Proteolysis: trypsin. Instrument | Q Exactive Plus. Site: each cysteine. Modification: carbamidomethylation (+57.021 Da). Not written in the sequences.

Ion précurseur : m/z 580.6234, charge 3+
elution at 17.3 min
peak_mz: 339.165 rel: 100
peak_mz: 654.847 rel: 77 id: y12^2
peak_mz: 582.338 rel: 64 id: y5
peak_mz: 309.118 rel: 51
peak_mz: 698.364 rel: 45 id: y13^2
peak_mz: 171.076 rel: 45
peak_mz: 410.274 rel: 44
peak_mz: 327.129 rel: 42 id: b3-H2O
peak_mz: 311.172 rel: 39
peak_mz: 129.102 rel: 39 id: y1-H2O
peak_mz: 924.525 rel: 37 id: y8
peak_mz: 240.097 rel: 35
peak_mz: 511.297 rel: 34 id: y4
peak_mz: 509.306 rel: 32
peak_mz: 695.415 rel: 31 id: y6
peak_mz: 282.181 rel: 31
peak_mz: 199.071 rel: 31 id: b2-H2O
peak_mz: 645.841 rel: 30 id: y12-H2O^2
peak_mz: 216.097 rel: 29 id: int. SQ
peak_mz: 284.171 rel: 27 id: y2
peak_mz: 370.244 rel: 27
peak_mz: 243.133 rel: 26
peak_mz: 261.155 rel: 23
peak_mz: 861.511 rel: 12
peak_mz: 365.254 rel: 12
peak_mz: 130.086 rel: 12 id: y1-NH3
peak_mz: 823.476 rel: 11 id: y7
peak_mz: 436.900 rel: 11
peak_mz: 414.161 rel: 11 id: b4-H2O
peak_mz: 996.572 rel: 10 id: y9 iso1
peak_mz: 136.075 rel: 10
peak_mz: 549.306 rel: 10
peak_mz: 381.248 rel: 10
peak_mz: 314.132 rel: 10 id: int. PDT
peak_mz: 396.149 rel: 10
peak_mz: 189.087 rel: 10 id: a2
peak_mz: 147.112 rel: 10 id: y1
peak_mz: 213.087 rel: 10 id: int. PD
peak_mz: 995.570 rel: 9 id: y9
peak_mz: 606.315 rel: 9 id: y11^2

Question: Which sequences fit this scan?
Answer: ESQSPDTATQIAVQHK 0.99